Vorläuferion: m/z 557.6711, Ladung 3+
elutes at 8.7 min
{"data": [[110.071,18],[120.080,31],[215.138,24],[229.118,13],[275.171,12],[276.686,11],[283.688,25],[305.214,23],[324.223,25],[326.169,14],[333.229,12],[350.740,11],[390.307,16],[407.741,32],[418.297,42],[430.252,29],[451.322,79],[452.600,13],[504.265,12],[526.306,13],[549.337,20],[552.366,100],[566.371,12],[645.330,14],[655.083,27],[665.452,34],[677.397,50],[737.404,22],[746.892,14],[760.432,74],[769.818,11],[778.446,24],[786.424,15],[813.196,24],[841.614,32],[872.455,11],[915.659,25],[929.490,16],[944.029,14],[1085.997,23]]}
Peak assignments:
y1 +K(tmtpro) 451.322
y2 +T 552.366
y2++ 276.686
y3 +I 665.452
y3++ 333.229
b1 +(tmtpro)-I 418.297
b2 +M 549.337
b3 +Q 677.397
b4 +T 778.446
y3-H2O++ 324.223
b4-H2O 760.432
a1 390.307
int IT 215.138
int VE 229.118
whole tag 305.214
Suggested sequence: (tmtpro)-IMQTVEITK(tmtpro)
How sure: 0.99
Runners-up: none close
Elemental formula: C62[13C]14H133N13[15N]4O21S | Precursor error: -1.1 ppm | Matched intensity: 54% | Cleavages seen: 7 of 8 | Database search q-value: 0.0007 | Precursor neutral mass: 1669.991 Da

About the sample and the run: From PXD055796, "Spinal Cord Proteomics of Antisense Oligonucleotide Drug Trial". The sample is from Homo sapiens. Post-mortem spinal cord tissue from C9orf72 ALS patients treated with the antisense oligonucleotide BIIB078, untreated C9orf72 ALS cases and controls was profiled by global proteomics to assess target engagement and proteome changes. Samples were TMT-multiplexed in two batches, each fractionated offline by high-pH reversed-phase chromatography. Conditions of this sample: run type: fraction series; material: spinal cord tissue; extract: high-pH reversed-phase peptide fraction; fraction: 23. The digesting enzyme was trypsin. Spectra from Orbitrap Astral, fragmentation method HCD.